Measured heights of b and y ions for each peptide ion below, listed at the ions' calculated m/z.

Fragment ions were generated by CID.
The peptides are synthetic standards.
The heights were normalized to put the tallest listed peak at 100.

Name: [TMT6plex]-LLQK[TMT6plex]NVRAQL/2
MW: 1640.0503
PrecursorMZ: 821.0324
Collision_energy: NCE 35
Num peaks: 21
343.254 8 b1
456.338 8 b2
487.299 10 y4
528.352 10 b5 2+
529.338 4 y7 2+
577.887 6 b6 2+
584.397 6 b3
586.367 7 y5
593.367 9 y8 2+
649.909 6 y9 2+
655.937 38 b7 2+
691.456 27 b8 2+
700.410 21 y6
755.485 100 b9 2+
941.655 5 b4
1055.698 11 b5
1057.668 10 y7
1154.766 9 b6
1185.727 17 y8
1298.811 19 y9
1310.867 1 b7

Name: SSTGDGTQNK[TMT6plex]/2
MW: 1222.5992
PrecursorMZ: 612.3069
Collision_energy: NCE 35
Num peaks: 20
175.071 4 b2
276.119 14 b3
376.276 52 y1
388.727 8 y5 2+
446.240 2 y6 2+
448.167 38 b5
474.751 62 y7 2+
490.319 99 y2
505.189 26 b6
525.275 100 y8 2+
568.791 22 y9 2+
606.237 21 b7
618.377 27 y3
719.425 37 y4
734.295 21 b8
776.446 75 y5
848.338 15 b9
891.473 28 y6
948.495 51 y7
1049.542 35 y8

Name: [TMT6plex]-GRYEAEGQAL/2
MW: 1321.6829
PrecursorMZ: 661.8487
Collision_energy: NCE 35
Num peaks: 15
403.722 5 b5 2+
443.293 3 b2
468.243 47 b6 2+
496.754 10 b7 2+
560.783 100 b8 2+
588.299 2 y6
596.301 76 b9 2+
606.356 3 b3
735.399 9 b4
806.436 3 b5
935.478 8 b6
992.500 6 b7
1036.506 2 y9
1120.558 9 b8
1191.596 2 b9

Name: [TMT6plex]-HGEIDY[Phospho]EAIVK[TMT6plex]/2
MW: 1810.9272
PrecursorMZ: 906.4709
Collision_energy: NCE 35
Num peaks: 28
367.229 20 b1
376.276 73 y1
424.251 5 b2
475.344 51 y2
512.721 3 b6 2+
516.272 1 y6 2+
553.293 31 b3
573.786 2 y7 2+
577.242 4 b7 2+
588.428 18 y3
612.760 6 b8 2+
630.328 1 y8 2+
659.465 27 y4
666.377 22 b4
669.302 2 b9 2+
718.837 1 b10 2+
781.404 100 b5
788.508 9 y5
1024.434 7 b6
1031.538 63 y6
1146.565 25 y7
1153.476 22 b7
1224.514 28 b8
1259.649 28 y8
1337.598 47 b9
1388.691 2 y9
1436.666 52 b10
1445.713 34 y10

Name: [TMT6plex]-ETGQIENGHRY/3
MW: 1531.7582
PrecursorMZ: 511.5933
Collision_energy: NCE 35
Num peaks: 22
182.081 6 y1
238.124 5 y3 2+
266.635 3 y4 2+
338.182 14 y2
359.213 3 b1
388.178 8 y6 2+
444.720 30 y7 2+
460.260 11 b2
475.241 19 y3
517.282 13 b3
532.263 27 y4
587.784 4 y10 2+
598.299 12 b9 2+
645.341 100 b4
646.306 65 y5
676.349 11 b10 2+
758.425 42 b5
775.348 39 y6
887.467 17 b6
888.432 7 y7
1001.510 2 b7
1058.532 2 b8

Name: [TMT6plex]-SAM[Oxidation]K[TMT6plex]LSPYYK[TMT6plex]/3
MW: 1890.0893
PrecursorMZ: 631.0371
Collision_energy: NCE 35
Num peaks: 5
503.312 33 b5 2+
539.339 17 y2
546.828 83 b6 2+
799.455 100 y4
886.487 17 y5

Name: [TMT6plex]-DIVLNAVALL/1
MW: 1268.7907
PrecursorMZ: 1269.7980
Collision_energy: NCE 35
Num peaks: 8
458.281 3 b2
557.350 5 b3
670.434 8 b4
784.477 10 b5
855.514 21 b6
954.582 43 b7
1025.619 67 b8
1138.703 100 b9

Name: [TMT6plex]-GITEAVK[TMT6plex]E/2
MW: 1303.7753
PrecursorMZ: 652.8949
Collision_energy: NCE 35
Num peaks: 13
287.192 18 b1
400.276 23 b2
501.323 13 b3
505.318 34 y2
579.368 100 b7 2+
604.387 17 y3
630.366 55 b4
675.424 36 y4
701.403 25 b5
800.472 28 b6
804.466 19 y5
905.514 44 y6
1018.598 7 y7

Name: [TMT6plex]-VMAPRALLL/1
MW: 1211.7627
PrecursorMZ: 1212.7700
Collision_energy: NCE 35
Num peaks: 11
460.279 63 b2
531.316 100 b3
585.408 3 y5
628.369 8 b4
682.461 40 y6
753.498 10 y7
784.470 37 b5
855.507 26 b6
884.539 8 y8
968.591 24 b7
1081.675 29 b8

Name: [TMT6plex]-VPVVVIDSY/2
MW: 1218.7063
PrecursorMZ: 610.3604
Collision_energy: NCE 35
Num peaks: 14
182.081 3 y1
269.113 16 y2
329.239 8 b1
384.140 22 y3
497.224 35 y4
525.360 14 b3
596.293 19 y5
624.428 35 b4
695.361 8 y6
723.497 100 b5
836.581 57 b6
891.482 5 y8
951.608 30 b7
1038.640 3 b8